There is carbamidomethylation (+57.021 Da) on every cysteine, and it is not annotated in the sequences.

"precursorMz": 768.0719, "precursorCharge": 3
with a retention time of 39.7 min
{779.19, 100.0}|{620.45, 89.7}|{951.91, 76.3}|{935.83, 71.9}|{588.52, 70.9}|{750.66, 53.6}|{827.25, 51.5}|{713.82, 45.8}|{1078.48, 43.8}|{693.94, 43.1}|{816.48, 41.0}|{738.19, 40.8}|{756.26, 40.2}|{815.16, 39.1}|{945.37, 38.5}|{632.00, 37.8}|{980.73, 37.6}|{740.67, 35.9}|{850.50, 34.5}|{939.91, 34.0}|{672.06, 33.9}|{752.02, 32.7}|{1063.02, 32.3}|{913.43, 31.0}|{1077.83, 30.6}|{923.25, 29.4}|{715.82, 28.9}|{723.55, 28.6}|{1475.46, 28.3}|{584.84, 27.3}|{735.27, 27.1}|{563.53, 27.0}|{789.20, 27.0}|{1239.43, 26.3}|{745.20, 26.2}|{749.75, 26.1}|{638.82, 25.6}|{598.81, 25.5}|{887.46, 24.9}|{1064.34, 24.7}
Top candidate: RVPPMFVPMAIGNM[Oxidation]AAGNTAIK (65%) or RVPPMFVPM[Oxidation]AIGNMAAGNTAIK (20%)
The site of the modification is ambiguous.
Protein match: 3-oxoacyl-[acyl-carrier-protein] synthase 2 (C8U37_10974, A0A2T5IKG9)
Peaks accounted for, assuming the first: b11^2+ (620.45), b18^2+ (935.83), b21^2+ (1078.48), y15^2+ (738.19), b15^2+ (815.16), b16^2+ (850.50), b11 (1239.43), y8 (745.20)

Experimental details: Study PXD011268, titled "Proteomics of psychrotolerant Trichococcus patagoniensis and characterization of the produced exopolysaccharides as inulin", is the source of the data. In terms of species, the sample is from Trichococcus patagoniensis. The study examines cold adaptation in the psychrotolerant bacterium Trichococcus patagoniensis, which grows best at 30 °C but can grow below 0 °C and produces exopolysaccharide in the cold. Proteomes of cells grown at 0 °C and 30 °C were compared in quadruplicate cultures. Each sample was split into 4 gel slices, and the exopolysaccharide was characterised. Sample details: strain: DSM 18806T; material: cells; treatment: growth at 0 °C; extract: French press lysate, in-gel tryptic digest; fraction: gel slice c. Enzymatic digestion was performed using trypsin. Fragmentation was carried out by CID, with LTQ Orbitrap as the instrument. Fragment masses are of low resolution, good to about 0.5 m/z.